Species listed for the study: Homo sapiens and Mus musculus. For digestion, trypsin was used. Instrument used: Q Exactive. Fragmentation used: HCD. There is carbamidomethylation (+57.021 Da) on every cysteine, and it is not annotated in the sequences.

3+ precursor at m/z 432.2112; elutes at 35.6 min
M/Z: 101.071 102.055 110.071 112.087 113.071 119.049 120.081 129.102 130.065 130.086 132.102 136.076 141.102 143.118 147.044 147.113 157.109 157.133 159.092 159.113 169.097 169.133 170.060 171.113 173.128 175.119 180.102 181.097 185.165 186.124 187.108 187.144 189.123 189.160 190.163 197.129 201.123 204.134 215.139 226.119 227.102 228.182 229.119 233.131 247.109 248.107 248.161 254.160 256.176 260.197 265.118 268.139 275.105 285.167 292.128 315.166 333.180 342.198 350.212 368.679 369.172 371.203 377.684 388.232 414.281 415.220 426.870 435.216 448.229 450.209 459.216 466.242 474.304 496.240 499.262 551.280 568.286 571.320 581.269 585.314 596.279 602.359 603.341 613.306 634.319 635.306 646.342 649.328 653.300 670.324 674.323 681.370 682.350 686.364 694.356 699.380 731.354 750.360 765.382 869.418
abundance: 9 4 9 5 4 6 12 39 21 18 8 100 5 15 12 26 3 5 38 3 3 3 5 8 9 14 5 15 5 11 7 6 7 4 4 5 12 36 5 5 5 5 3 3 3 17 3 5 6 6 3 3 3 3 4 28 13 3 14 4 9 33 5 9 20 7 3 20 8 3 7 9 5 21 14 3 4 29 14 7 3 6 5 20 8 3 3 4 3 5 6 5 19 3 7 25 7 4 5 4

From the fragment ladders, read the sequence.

The precursor's neutral mass is 1293.612 Da, given m/z 432.2112 and charge 3+.

For the y series, read from the C-terminus and start from water plus a proton (19.018):
y1 147.113: +128.095 = K
y2 204.134: +57.021 = G
y3 333.180: +129.046 = E
y4 496.240: +163.060 = Y
MH+ exceeds the last y ion by 798.38, corresponding to an unassigned stretch

b ions in order from the N-terminus, measured from a proton (1.007):
b2 256.176: +255.169 = a gap (could be R + V, in either order)
b3 371.203: +115.027 = D
b4 499.262: +128.059 = Q
b5 613.306: +114.044 = N

The complement of y 496.240 lies 186.08 from b 613.306: W

Sequence with mass gaps: [gap 255.169]DQNWYEGK.

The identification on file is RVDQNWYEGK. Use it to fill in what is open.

RV accounts for the 255.169 gap (calc. 255.170).
Peptide mass: 1293.610 Da (calculated).

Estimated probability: 99%
Peak identities:
m/z 101.071: imm(Q)
m/z 102.055: imm(E)
m/z 112.087: imm(R-NH3)
m/z 120.081: b2-NH3^2+
m/z 129.102: y1-H2O
m/z 130.086: y1-NH3
m/z 136.076: imm(Y)
m/z 147.113: y1
m/z 159.092: imm(W)
m/z 186.124: y2-H2O
m/z 187.108: y2-NH3
m/z 204.134: y2
m/z 228.182: a2
m/z 256.176: b2
m/z 315.166: y3-H2O
m/z 333.180: y3
m/z 371.203: b3
m/z 496.240: y4
m/z 499.262: b4
m/z 585.314: a5
m/z 596.279: b5-NH3
m/z 613.306: b5